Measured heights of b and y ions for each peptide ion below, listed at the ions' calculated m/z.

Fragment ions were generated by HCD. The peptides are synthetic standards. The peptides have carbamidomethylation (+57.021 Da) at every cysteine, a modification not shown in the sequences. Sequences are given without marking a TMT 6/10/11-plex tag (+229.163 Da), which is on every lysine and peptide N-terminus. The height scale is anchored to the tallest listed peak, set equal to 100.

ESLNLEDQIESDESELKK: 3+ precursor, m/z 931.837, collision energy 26
• picco 359.21: 21 [b1]
• picco 367.27: 7 [y2++]
• picco 376.28: 35 [y1]
• picco 423.81: 24 [y3++]
• picco 446.24: 7 [b2]
• picco 488.33: 5 [y4++]
• picco 531.85: 36 [y5++]
• picco 559.33: 16 [b3]
• picco 596.37: 100 [y6++]
• picco 673.37: 13 [b4]
• picco 697.40: 41 [y8++]
• picco 733.53: 10 [y2]
• picco 761.92: 19 [y9++]
• picco 786.46: 25 [b5]
• picco 818.46: 16 [y10++]
• picco 846.62: 9 [y3]
• picco 882.49: 77 [y11++]
• picco 915.50: 22 [b6]
• picco 940.01: 22 [y12++]
• picco 975.66: 6 [y4]
• picco 1004.53: 20 [y13++]
• picco 1030.53: 58 [b7]
• picco 1061.07: 16 [y14++]
• picco 1062.69: 6 [y5]
• picco 1118.09: 18 [y15++]
• picco 1158.58: 17 [b8]
• picco 1174.63: 11 [y16++]
• picco 1209.62: 33 [b17++]
• picco 1218.15: 30 [y17++]
• picco 1271.67: 9 [b9]
• picco 1306.76: 6 [y7]
• picco 1393.79: 9 [y8]
• picco 1400.71: 16 [b10]
• picco 1602.77: 21 [b12]

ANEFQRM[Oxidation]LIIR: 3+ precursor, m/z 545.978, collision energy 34
• picco 175.12: 100 [y1]
• picco 288.20: 11 [y2]
• picco 301.21: 6 [b1]
• picco 331.21: 1 [y5++]
• picco 401.29: 14 [y3]
• picco 409.26: 1 [y6++]
• picco 415.25: 12 [b2]
• picco 488.26: 29 [b6++]
• picco 514.37: 16 [y4]
• picco 544.29: 83 [b3]
• picco 546.82: 42 [y8++]
• picco 561.78: 12 [b7++]
• picco 611.34: 1 [y9++]
• picco 618.32: 19 [b8++]
• picco 661.41: 6 [y5]
• picco 668.36: 3 [y10++]
• picco 674.87: 27 [b9++]
• picco 691.36: 15 [b4]
• picco 731.41: 15 [b10++]
• picco 819.42: 4 [b5]

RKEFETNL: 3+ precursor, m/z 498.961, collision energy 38
• picco 132.10: 38 [y1]
• picco 436.79: 20 [b3++]
• picco 510.32: 9 [b4++]
• picco 574.85: 58 [b5++]
• picco 625.37: 34 [b6++]
• picco 682.39: 100 [b7++]